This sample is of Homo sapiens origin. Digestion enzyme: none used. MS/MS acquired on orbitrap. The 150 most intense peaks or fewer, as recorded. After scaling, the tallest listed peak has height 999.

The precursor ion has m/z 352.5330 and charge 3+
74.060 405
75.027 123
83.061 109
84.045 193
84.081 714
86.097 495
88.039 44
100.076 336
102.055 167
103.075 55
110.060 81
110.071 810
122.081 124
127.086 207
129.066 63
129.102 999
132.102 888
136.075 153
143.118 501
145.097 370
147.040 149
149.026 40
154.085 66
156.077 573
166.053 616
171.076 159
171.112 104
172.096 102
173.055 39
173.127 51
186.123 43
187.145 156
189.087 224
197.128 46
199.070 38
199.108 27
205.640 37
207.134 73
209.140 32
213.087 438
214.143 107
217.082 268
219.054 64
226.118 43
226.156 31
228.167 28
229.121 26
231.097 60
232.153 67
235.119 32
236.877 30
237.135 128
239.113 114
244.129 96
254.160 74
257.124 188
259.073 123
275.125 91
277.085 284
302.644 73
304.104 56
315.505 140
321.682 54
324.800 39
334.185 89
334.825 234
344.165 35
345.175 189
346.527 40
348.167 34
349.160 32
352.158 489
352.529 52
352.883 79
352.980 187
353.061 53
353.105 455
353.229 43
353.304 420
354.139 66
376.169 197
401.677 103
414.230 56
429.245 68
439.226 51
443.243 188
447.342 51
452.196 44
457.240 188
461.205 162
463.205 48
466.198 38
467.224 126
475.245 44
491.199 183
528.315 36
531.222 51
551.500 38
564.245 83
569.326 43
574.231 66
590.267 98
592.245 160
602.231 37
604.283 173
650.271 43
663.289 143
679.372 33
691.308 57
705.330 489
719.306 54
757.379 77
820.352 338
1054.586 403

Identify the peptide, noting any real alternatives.
AVKDGKSITH
Probability correct: 99%
Competing matches: none

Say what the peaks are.
y1 156.077, y2 257.124, y2++ 129.066, y4 457.240, y4++ 229.121, y6++ 321.682, y7 757.379, y8++ 443.243, b2 171.112, b4 414.230, y2-H2O 239.113, y4-H2O 439.226, b4-NH3++ 199.108, a2 143.118, parent-H2O+++ 346.527, int KDGK 429.245, imm. T 74.060, imm. K-NH3 84.081, imm. L/I 86.097, imm. D 88.039, imm. H 110.071

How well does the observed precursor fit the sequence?
The theoretical value, m/z 352.5330, yields a relative error of +0.1 ppm.

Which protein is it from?
Zinc phosphodiesterase ELAC protein 2 (ELAC2, Q9BQ52), residues 277 to 286.

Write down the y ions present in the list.
y1, y2, y4, y6, y7 and y8.